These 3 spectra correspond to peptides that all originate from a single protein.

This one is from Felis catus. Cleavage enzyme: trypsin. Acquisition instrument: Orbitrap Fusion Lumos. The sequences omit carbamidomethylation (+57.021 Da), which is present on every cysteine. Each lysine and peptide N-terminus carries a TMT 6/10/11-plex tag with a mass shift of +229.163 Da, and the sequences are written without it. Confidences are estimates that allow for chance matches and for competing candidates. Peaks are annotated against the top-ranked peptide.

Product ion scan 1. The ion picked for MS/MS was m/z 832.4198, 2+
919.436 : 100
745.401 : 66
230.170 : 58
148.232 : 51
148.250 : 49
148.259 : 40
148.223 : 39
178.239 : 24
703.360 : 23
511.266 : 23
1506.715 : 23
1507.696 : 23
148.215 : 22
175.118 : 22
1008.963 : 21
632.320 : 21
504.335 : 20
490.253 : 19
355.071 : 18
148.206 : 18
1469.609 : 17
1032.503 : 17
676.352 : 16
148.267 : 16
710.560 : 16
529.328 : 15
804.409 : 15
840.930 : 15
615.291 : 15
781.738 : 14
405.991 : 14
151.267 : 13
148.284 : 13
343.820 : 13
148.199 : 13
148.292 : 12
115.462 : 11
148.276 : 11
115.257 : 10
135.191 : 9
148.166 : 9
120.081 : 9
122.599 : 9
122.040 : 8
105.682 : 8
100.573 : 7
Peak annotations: 175.118 y1, 632.320 y5, 745.401 y6, 490.253 b2, 676.352 b4, 804.409 b5, 919.436 b6, 615.291 y5-17, 230.170 whole tag
Match: MESVQDIPTVCR, high

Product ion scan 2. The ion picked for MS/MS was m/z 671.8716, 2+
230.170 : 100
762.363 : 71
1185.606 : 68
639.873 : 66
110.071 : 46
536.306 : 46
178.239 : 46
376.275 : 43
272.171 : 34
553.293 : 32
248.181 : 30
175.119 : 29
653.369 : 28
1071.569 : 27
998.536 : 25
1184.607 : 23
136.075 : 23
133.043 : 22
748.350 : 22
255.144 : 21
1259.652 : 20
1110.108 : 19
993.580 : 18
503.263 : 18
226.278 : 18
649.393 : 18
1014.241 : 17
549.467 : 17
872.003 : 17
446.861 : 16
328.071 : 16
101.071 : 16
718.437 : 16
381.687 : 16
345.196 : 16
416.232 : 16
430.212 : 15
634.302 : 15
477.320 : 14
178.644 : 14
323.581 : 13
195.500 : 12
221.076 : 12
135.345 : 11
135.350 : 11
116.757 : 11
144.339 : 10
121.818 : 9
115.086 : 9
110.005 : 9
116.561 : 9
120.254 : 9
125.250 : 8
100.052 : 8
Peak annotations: 175.119 y1, 272.171 y2, 998.536 y9, 345.196 b1, 416.232 b2, 503.263 b3, 634.302 b4, 762.363 b5, 1071.569 b8, 255.144 y2-17, 101.071 immonium Q, 230.170 whole tag
Match: DASMQPLVPR, high

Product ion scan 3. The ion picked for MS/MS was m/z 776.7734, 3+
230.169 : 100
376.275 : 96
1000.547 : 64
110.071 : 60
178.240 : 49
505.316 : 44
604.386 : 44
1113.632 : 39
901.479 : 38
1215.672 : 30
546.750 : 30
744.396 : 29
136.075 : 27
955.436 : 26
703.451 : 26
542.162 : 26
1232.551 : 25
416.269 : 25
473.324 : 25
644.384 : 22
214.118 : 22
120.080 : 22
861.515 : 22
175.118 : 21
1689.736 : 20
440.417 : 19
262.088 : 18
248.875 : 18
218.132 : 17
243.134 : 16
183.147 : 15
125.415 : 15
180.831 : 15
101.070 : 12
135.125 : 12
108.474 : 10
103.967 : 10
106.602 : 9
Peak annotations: 376.275 y1, 505.316 y2, 604.386 y3, 703.451 y4, 861.515 y6, 1215.672 y10, 416.269 b2, 644.384 b4, 901.479 b6, 1000.547 b7, 1113.632 b8, 101.070 immonium Q, 230.169 whole tag
Match: SVVEEQVLPGAESAVVEK, high

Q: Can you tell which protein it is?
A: KIAA1210 (PCLO, A0ABI7VVA1).